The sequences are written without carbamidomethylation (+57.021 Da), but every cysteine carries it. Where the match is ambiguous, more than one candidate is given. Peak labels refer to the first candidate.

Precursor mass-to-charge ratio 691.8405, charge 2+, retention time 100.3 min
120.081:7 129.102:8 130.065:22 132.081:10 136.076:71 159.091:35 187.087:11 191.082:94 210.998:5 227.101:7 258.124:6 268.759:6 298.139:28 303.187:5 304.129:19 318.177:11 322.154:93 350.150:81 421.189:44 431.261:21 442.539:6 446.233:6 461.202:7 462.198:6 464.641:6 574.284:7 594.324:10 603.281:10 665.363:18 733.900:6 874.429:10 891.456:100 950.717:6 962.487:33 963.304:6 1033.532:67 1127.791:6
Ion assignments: 129.102 [y1-H2O], 136.076 [immonium Y], 159.091 [immonium W], 227.101 [internal-PE], 258.124 [internal-WA], 298.139 [internal-APE], 318.177 [y3], 322.154 [a2], 350.150 [b2], 421.189 [b3], 431.261 [y4], 446.233 [y8^2], 461.202 [internal-PEAY], 574.284 [internal-PEAYL], 594.324 [y5], 665.363 [y6], 874.429 [y8-NH3], 891.456 [y8], 962.487 [y9], 1033.532 [y10]
ID: YWAAPEAYLGNK
Certainty: firm, 99%
Elemental formula: C66H91N15O18
Mass error: -0.1 ppm
Intensity explained: 74%
From protein: Laminin subunit alpha-1 (LAMA1, P25391)
Position in protein: 568-579
Organism: Homo sapiens
Neutral mass: 1381.666 Da
Stretches of unproven order: Y1-W2, P5-E6, G10-K12

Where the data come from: Organism: Homo sapiens. Experimental condition: material: cultured cells; method: SILAC triplex (light, medium, heavy), Q Exactive HCD DDA; mixed cell types: embryonic stem cells, embryonic stem cell-derived MSC, bone marrow-derived MSC; extract: chromatin-bound protein fraction; fraction: 5. Fragmentation mode: HCD.